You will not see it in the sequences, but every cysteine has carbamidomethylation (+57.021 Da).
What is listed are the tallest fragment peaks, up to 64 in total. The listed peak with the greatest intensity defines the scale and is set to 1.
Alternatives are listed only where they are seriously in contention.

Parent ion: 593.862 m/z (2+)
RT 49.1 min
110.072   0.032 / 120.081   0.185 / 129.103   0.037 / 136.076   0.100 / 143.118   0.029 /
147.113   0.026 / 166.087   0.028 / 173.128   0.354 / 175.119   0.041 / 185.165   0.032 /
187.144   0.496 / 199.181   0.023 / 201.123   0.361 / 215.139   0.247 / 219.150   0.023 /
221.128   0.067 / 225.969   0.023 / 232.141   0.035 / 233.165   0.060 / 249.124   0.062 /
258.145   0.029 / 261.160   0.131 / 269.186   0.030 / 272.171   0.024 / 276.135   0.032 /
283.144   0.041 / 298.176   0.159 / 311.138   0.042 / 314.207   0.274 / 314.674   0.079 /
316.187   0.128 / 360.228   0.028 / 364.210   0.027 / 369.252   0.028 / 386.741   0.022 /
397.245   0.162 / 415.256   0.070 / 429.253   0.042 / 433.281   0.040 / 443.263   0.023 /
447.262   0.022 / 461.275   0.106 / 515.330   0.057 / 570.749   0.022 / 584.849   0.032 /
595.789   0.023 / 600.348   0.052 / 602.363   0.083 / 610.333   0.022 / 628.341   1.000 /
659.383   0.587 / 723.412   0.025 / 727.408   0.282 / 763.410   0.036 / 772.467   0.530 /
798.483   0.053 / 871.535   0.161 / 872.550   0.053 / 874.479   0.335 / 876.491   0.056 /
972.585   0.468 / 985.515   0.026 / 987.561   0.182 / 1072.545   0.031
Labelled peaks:
175.119,y1 +R
232.141,y2 +G
515.330,y5 +GLI
602.363,y6 +S
659.383,y7 +G
772.467,y8 +I
386.741,y8++
871.535,y9 +V
972.585,y10 +T
215.139,b2 +TI
316.187,b3 +T
415.256,b4 +V
298.176,b3-H2O
397.245,b4-H2O
187.144,a2
258.145,int IGS
Candidate: TITVIGSGLIGR
Conf.: 0.99
Formula: C52H95N15O16; Theoretical neutral mass: 1185.7081 Da; Share of listed intensity explained: 41%; Backbone bonds with an ion: 8 of 11; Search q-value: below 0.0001; Precursor neutral mass: 1185.709 Da; Stretches of unproven order: T1-I2, G8-I10
Apparently also in the isolation window: SILFVPTSAPR [z=2] - b2 201.123, y2 272.171, b3 314.207, b4 461.275, y6 628.341, y7 727.408, y8 874.479, y9 987.561

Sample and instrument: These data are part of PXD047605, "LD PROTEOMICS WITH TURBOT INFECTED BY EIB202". Species: Scophthalmus maximus. The sample: material: liver lipid droplets; time: 48 hours post-injection; treatment: PBS injection (control). Proteins were proteolysed with trypsin. MS instrument: Q Exactive HF | fragmentation: HCD.